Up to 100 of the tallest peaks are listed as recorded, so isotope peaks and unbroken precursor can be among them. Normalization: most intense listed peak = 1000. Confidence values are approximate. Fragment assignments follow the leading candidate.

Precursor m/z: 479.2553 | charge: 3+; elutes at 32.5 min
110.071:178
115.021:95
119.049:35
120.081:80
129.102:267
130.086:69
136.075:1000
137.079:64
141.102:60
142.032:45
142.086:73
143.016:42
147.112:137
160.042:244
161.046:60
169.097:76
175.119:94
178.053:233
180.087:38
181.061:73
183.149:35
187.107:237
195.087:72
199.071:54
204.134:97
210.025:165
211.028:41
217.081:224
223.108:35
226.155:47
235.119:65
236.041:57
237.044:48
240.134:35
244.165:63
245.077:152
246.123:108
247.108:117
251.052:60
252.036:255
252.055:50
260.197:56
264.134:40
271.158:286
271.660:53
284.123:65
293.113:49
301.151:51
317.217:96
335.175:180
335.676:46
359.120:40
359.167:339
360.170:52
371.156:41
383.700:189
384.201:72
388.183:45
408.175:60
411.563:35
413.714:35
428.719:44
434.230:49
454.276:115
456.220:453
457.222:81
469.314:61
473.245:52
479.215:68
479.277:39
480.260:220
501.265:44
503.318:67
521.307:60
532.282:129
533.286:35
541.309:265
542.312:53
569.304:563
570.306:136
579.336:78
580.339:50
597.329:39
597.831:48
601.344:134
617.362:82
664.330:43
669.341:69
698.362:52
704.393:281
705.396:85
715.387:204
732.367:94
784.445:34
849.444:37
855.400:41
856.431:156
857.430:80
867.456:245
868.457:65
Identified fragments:
147.112: y1 +K
204.134: y2 +G
317.217: y3 +L
503.318: y4 +K[Carboxymethyl]
617.362: y5 +N
704.393: y6 +S
867.456: y7 +Y
434.230: y7^2+
359.167: b3 +SRD
180.087: b3^2+
456.220: b4 +P
569.304: b5 +I
732.367: b6 +Y
129.102: y1-H2O
130.086: y1-NH3
187.107: y2-NH3
849.444: y7-H2O
541.309: a5
388.183: internal SNK[Carboxymethyl]
501.265: internal SNK[Carboxymethyl]L
136.075: immonium Y
137.079: immonium Y iso1
360.170: b3 iso1
457.222: b4 iso1
542.312: a5 iso1
570.306: b5 iso1
705.396: y6 iso1
868.457: y7 iso1
Leading candidate: SRDPIYSNK[Carboxymethyl]LGK [favoured, 75%] / something unlisted [outside chance, 25%]
Measured neutral mass: 1434.744 Da

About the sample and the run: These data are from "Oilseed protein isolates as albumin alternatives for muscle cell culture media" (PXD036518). The study tests bulk oilseed protein isolates from rapeseed, cottonseed and soybean as cheap replacements for recombinant albumin in serum-free media for bovine muscle stem cells. The isolates were characterized by shotgun proteomics to relate their protein composition to their function in culture. Sample details: organism: Glycine max; material: soybean protein isolate; extract: alkaline extraction, acid precipitation, soluble at pH 7.2, ultrafiltration 3 kDa. Digestion protease: trypsin. Instrument: Orbitrap Exploris 480; fragmentation: HCD.